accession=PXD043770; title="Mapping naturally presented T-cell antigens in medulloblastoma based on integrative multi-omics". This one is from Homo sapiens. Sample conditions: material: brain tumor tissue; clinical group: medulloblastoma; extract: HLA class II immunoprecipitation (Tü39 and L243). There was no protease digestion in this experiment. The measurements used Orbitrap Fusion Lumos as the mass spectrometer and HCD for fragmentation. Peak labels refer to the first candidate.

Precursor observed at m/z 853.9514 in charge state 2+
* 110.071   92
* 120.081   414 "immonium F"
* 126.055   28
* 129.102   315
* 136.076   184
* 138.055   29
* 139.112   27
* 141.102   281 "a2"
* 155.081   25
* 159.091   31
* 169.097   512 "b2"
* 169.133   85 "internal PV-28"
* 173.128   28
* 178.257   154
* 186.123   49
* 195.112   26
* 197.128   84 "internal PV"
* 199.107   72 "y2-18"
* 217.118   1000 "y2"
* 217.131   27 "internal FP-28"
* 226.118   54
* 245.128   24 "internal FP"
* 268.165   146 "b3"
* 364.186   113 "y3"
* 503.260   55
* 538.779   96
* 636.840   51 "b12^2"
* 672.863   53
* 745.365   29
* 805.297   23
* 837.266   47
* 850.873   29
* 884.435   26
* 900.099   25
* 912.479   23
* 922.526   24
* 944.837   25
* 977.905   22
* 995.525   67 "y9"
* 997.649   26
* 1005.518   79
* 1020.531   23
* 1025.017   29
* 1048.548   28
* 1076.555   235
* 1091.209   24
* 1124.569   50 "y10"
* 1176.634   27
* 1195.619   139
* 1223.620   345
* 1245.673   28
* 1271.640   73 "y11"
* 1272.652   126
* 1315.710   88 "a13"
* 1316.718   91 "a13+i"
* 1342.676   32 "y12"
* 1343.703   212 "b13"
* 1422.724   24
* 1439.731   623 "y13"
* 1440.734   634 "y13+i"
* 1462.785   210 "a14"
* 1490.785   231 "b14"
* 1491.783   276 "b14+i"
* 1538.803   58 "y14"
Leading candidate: APVPAFEGRSFLAFPT
Confidence: 99%
Runners-up: none
Mods: none; Monoisotopic mass: 1705.8828 Da; Mass error: +3.2 ppm; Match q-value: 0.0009; Order taken from the database: A1-P2, G8-L12, P15-T16